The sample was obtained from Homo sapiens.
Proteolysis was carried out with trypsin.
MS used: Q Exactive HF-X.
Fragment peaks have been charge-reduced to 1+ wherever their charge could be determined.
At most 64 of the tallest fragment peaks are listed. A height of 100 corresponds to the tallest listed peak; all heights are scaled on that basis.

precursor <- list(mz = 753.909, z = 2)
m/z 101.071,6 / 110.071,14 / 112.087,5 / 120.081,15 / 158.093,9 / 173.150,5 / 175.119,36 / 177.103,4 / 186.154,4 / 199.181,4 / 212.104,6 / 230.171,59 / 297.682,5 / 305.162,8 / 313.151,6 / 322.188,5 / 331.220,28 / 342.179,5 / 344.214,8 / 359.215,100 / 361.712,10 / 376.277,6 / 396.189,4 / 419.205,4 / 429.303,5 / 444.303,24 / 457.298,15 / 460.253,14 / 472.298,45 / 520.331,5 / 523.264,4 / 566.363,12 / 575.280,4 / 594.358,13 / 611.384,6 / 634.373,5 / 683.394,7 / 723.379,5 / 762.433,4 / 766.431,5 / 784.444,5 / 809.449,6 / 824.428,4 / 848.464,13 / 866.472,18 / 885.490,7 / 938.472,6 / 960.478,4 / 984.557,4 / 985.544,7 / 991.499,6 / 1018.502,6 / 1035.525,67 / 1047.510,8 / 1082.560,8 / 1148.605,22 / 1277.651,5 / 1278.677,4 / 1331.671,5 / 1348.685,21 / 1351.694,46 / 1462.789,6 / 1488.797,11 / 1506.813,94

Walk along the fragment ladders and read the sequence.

Neutral mass 1505.803 Da (precursor m/z 753.909, 2+).

Series: y; read from: C-terminus; start: water plus a proton (19.018):
y1 175.119: +156.101 = R
y2 322.188: +147.069 = F
y4 523.264: +201.076 = perhaps N + S (order unknown)
y6 723.379: +200.115 = perhaps L/I + S, or T + V (order unknown)
y7 824.428: +101.049 = T
y8 938.472: +114.044 = N
y9 1035.525: +97.053 = P
y10 1148.605: +113.080 = L/I
Interval from the last y ion to the full peptide (MH+): 358.21 = E with the terminal +229.16

b ladder from the N-terminus, baseline proton = 1.007:
b1 359.215: +358.208 = E with the terminal +229.16
b2 472.298: +113.083 = L/I
b4 683.394: +211.096 = perhaps N + P (order unknown)
b5 784.444: +101.050 = T
b6 885.490: +101.046 = T
b7 984.557: +99.067 = V

Result: [+229.1629]-ELPNTTV[201.076 Da]FR, incomplete where a mass is shown. Read L as L or I.

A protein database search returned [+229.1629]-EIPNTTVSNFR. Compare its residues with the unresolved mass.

- SN: calculated 201.075, observed 201.076
Total: 1505.804 Da calculated, 1505.803 Da from the precursor.

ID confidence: 99%
Assignments: 112.087 immonium R-NH3; 120.081 immonium F; 158.093 y1-NH3; 175.119 y1; 212.104 internal-PN; 230.171 whole tag; 305.162 y2-NH3; 313.151 internal-PNT; 322.188 y2; 331.220 a1; 359.215 b1; 419.205 y3-NH3; 444.303 a2; 472.298 b2; 523.264 y4; 683.394 b4; 723.379 y6; 766.431 b5-H2O; 784.444 b5; 824.428 y7; 885.490 b6; 938.472 y8; 984.557 b7; 1018.502 y9-NH3; 1035.525 y9; 1148.605 y10; 1506.813 precursor